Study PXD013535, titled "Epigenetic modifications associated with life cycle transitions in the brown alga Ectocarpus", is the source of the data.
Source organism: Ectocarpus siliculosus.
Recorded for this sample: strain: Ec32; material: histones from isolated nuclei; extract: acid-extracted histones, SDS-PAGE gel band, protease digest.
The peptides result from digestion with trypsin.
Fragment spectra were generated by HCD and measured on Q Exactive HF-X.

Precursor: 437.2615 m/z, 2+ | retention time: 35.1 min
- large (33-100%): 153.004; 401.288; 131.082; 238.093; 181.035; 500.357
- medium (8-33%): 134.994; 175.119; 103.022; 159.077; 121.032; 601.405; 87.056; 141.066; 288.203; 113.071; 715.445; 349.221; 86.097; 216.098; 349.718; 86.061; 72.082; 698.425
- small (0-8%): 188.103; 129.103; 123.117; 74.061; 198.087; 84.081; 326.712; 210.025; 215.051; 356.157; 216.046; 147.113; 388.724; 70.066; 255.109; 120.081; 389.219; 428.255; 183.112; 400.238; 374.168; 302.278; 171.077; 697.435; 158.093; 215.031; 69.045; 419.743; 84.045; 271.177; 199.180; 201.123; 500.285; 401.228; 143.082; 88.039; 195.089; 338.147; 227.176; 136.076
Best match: GTNTVLLR
Match probability: 99%
Modified residues: none
Formula: C37H68N12O12
Calculated monoisotopic mass: 872.5080 Da
Bonds covered: 6 of 7
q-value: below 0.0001
Order not fixed by the main ion series: G1-T2
Ions assigned: 175.119: y1, 288.203: y2, 401.288: y3, 500.357: y4, 601.405: y5, 715.445: y6, 159.077: b2, 374.168: b4, 158.093: y1-NH3, 271.177: y2-NH3, 697.435: y6-H2O, 698.425: y6-NH3, 349.221: y6-H2O++, 349.718: y6-NH3++, 400.238: y7-NH3++, 141.066: b2-H2O, 255.109: b3-H2O, 356.157: b4-H2O, 131.082: a2, 428.255: precursor-H2O++, 183.112: internal-TV-H2O, 188.103: internal-TN-CO, 198.087: internal-TN-H2O, 199.180: internal-LL-CO, 201.123: internal-TV, 216.098: internal-TN, 227.176: internal-LL, 72.082: V immonium, 74.061: T immonium, 86.097: L/I immonium, 87.056: N immonium